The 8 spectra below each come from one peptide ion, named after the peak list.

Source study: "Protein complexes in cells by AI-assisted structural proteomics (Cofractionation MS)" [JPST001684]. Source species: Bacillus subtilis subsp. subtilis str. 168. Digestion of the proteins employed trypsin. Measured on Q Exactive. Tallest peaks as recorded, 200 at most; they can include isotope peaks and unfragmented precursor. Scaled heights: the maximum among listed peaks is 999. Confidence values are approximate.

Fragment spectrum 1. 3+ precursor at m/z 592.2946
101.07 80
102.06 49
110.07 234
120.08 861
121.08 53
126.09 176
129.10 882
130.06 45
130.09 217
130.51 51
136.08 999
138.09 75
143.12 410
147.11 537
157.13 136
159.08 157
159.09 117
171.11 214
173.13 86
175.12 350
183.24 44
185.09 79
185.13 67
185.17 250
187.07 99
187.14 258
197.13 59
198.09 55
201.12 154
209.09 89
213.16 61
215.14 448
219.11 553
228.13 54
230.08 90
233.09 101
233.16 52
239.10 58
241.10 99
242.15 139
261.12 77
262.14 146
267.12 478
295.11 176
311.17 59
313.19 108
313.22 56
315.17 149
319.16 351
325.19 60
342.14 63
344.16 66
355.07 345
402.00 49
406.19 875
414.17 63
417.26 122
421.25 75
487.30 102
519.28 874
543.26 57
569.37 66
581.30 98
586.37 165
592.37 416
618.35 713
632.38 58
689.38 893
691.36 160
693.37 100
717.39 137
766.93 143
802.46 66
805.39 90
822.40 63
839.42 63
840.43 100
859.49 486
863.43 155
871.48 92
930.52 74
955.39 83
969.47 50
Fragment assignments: 120.08 (Imm-F); 121.08 (Imm-F M+1); 129.10 (y1-H2O); 130.09 (y1-NH3); 136.08 (Imm-Y); 143.12 (GL-CO internal); 147.11 (y1); 157.13 (LA-CO internal); 159.08 (TG internal); 171.11 (GL internal); 173.13 (IS-CO internal); 185.13 (LA internal); 185.17 (VI-CO internal); 201.12 (IS internal); 213.16 (VI internal); 233.09 (MT internal); 242.15 (AGL internal); 262.14 (y2); 267.12 (a2); 295.11 (b2); 313.19 (AGLA internal); 319.16 (y3); 406.19 (y4); 519.28 (y5); 618.35 (y6); 689.38 (y7); 859.49 (y9); 930.52 (y10)
Matches:
1. YMTGFTGSAGLAVISGDK - almost certain

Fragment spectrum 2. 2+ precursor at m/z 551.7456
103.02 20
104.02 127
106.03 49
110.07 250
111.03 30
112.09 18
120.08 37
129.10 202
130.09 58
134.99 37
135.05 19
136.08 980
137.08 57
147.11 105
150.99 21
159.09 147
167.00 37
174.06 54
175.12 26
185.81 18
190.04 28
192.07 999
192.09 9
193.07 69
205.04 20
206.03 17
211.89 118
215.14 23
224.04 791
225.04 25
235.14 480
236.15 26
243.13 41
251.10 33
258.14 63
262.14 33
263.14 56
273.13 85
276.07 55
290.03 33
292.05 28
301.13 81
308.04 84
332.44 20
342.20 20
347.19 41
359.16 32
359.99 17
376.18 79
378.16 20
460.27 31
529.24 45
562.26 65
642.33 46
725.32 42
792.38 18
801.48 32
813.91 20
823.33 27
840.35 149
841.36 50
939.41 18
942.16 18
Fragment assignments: 129.10 (y1-H2O); 130.09 (y1-NH3); 136.08 (Imm-Y); 137.08 (Imm-Y M+1); 147.11 (y1); 159.09 (Imm-W); 235.14 (a2); 236.15 (a2 M+1); 262.14 (y2); 263.14 (b2); 359.16 (y3-NH3); 376.18 (y3); 378.16 (b3); 562.26 (y4); 725.32 (y5); 823.33 (b6-H2O); 840.35 (y6); 939.41 (y7)
Matches:
1. YVDYWNDK - almost certain

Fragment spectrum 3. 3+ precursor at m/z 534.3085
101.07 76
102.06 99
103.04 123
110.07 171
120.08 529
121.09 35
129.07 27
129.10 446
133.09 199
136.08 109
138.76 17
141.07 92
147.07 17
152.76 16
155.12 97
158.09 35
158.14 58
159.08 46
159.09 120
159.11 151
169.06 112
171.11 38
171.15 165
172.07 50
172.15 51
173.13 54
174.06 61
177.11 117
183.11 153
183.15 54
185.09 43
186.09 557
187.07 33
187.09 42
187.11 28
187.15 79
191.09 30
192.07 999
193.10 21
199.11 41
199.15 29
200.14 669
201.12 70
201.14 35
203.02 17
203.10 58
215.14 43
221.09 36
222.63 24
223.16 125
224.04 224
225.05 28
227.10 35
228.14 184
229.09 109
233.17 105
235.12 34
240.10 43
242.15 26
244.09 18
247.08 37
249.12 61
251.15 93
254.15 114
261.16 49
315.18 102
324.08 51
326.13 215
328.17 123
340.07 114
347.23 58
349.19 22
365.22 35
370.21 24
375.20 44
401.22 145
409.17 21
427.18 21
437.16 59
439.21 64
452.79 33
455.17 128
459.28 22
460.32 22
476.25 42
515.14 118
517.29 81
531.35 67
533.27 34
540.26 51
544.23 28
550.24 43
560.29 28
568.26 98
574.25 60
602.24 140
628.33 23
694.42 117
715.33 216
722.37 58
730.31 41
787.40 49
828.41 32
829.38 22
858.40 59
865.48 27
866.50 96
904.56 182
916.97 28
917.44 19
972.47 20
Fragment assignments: 101.07 (Imm-Q); 129.10 (y1-H2O); 136.08 (Imm-Y); 172.07 (b2); 229.09 (b3); 328.17 (b4); 347.23 (y3); 452.79 (y8^2); 460.32 (y4); 531.35 (y5); 694.42 (y6); 904.56 (y8)
Matches:
1. NGGVLQQPLYALTVK - highly likely

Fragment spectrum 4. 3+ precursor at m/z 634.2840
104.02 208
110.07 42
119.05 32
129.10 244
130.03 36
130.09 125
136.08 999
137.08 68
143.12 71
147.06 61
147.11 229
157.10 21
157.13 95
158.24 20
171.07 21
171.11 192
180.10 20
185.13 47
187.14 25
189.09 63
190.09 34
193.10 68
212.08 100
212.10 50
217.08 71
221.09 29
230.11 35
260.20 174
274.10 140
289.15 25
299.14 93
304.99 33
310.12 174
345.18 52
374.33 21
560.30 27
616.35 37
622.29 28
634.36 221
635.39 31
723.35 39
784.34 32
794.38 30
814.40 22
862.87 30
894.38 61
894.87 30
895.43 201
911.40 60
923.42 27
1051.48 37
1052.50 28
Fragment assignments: 110.07 (Imm-H); 129.10 (y1-H2O); 130.09 (y1-NH3); 136.08 (Imm-Y); 137.08 (Imm-Y M+1); 143.12 (a2); 147.11 (y1); 171.11 (b2); 189.09 (SE-CO internal); 193.10 (GY-CO internal); 212.10 (TQ-H2O internal); 217.08 (SE internal); 221.09 (GY internal); 230.11 (TQ internal); 260.20 (y2); 560.30 (y5); 784.34 (y13^2); 894.38 (y15^2); 923.42 (y8)
Matches:
1. IGYYTQDHSEM(+15.99)NGELK - highly likely

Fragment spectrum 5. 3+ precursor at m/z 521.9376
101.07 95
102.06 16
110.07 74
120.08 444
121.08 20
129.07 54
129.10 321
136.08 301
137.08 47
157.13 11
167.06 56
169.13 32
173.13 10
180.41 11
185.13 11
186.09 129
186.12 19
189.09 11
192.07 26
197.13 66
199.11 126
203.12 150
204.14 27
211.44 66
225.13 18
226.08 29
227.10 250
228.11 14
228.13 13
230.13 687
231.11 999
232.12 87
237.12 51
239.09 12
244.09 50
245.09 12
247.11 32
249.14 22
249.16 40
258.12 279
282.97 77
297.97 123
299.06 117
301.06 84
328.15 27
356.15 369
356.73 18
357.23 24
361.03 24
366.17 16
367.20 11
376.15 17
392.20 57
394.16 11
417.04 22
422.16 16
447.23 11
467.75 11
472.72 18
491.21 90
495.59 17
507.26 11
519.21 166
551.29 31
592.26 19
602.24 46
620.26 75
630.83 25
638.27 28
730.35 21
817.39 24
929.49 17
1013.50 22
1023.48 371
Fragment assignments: 102.06 (Imm-E); 110.07 (Imm-H); 129.10 (y1-H2O); 136.08 (Imm-Y); 137.08 (Imm-Y M+1); 186.12 (b2); 199.11 (b4-NH3^2); 204.14 (y2); 367.20 (y3); 447.23 (b8-NH3^2); 507.26 (y8^2); 551.29 (b5); 817.39 (y6); 1013.50 (y8)
Matches:
1. KGEVHPVYC[+71.0371]LYGK - highly likely

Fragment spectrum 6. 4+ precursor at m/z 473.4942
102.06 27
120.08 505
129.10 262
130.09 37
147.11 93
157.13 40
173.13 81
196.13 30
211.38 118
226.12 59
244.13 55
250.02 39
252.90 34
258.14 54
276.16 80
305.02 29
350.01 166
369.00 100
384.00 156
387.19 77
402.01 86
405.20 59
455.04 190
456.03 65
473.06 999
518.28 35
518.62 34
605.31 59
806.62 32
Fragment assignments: 102.06 (Imm-E); 120.08 (Imm-F); 129.10 (y1-H2O); 130.09 (y1-NH3); 147.11 (y1); 226.12 (b2-H2O); 244.13 (b2); 258.14 (y2-H2O); 276.16 (y2); 387.19 (y3-H2O); 405.20 (y3); 518.28 (y4); 605.31 (y5)
Matches:
1. DKNDQSVRPVFSIEEK - highly likely

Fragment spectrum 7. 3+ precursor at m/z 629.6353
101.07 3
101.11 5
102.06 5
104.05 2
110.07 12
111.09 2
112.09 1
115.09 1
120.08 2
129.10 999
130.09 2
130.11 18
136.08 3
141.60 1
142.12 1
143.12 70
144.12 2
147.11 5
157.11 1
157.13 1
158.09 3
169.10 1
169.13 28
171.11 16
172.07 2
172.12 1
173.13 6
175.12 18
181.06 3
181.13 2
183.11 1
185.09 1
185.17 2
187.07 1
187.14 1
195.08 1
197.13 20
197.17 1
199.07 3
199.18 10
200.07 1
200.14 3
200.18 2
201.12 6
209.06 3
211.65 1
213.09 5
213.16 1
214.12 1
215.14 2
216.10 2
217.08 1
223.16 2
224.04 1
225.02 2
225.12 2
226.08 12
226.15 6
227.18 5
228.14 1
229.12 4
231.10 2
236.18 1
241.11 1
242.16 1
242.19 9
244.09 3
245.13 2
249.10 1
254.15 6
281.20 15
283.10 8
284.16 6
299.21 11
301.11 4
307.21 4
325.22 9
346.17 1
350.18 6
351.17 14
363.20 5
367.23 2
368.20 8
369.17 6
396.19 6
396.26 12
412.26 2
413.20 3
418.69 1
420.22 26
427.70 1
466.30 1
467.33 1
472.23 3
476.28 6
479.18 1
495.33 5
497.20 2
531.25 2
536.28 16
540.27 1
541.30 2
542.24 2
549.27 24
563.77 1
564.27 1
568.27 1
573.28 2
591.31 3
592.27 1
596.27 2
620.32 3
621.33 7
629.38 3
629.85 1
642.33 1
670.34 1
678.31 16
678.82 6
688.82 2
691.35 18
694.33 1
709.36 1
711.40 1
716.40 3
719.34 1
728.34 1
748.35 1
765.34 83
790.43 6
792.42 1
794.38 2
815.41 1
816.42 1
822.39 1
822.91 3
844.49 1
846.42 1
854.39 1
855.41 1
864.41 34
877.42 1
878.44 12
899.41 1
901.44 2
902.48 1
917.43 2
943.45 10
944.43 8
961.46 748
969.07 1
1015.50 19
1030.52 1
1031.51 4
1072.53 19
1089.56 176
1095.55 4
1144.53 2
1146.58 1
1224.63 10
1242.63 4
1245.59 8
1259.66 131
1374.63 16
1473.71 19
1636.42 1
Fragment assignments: 102.06 (a1); 110.07 (Imm-H); 112.09 (Imm-R-NH3); 157.11 (y1-H2O); 158.09 (y1-NH3); 175.12 (y1); 216.10 (a2); 226.08 (b2-H2O); 244.09 (b2); 245.13 (y2-NH3); 283.10 (b3-H2O); 301.11 (b3); 346.17 (y3-NH3); 363.20 (y3); 396.19 (b4-H2O); 476.28 (y4); 563.77 (y9-H2O^2); 564.27 (y9-NH3^2); 591.31 (y5); 678.82 (y11-H2O^2); 728.34 (y12-H2O^2); 854.39 (b8-H2O); 878.44 (y7); 1015.50 (y8); 1144.53 (y9); 1245.59 (y10); 1374.63 (y11); 1473.71 (y12)
Matches:
1. ENGLVETEHIC[+71.0371]DITSR - highly likely

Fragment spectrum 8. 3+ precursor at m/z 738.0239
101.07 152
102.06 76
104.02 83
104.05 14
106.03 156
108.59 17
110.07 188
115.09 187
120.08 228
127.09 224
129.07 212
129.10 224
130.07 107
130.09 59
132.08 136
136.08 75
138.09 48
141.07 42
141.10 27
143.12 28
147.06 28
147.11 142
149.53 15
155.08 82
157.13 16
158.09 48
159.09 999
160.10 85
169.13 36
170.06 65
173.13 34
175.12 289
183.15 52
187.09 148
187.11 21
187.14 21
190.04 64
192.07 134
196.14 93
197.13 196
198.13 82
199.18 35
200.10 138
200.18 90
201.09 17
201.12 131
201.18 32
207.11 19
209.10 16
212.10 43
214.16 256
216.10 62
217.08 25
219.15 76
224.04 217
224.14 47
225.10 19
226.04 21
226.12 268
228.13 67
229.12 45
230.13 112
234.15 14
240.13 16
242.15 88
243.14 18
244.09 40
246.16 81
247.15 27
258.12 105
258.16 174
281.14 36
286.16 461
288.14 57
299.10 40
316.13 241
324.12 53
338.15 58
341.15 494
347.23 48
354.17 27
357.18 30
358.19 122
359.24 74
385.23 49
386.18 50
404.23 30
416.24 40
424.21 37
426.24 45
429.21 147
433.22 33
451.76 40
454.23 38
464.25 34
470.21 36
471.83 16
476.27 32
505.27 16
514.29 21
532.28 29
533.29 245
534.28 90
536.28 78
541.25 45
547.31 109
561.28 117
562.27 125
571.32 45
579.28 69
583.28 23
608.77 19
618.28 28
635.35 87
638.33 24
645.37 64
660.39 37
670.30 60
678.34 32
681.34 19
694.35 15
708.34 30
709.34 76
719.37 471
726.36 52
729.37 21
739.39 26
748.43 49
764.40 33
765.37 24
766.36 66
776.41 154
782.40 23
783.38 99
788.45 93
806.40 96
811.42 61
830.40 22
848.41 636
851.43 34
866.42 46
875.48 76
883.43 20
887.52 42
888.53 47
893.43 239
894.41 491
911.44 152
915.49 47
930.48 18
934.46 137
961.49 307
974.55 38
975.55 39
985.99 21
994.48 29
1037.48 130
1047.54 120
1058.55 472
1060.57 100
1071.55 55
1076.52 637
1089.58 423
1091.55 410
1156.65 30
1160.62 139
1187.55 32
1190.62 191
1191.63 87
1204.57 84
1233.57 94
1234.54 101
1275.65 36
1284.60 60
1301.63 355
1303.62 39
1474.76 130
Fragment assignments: 101.07 (a1); 102.06 (Imm-E); 110.07 (Imm-H); 120.08 (Imm-F); 158.09 (y1-NH3); 159.09 (Imm-W); 160.10 (Imm-W M+1); 175.12 (y1); 198.13 (QP-CO internal); 201.09 (EA internal); 201.12 (DI-CO internal); 209.10 (AH internal); 214.16 (a2); 224.14 (b2-H2O); 226.12 (QP internal); 229.12 (DI internal); 242.15 (b2); 243.14 (IE internal); 244.09 (QD internal); 246.16 (y2); 281.14 (b5-H2O^2); 288.14 (C[+71.0371]L internal); 316.13 (EW internal); 338.15 (EAH internal); 341.15 (PQD internal); 354.17 (b3-NH3); 357.18 (QDI internal); 359.24 (y3); 424.21 (b4-H2O); 429.21 (IEW internal); 454.23 (PQDI internal); 470.21 (HFGQ internal); 533.29 (y4); 561.28 (b5-H2O); 562.27 (b5-NH3); 708.34 (b6-H2O); 709.34 (b6-NH3); 719.37 (y5); 726.36 (b6); 765.37 (b7-H2O); 766.36 (b7-NH3); 783.38 (b7); 830.40 (y6-H2O); 848.41 (y6); 893.43 (b8-H2O); 894.41 (b8-NH3); 911.44 (b8); 961.49 (y7); 1076.52 (y8); 1187.55 (y9-NH3); 1204.57 (y9); 1233.57 (b11-H2O); 1234.54 (b11-NH3); 1284.60 (y10-NH3); 1301.63 (y10)
Matches:
1. QIEAHFGQPQDIEWC[+71.0371]LAR - highly likely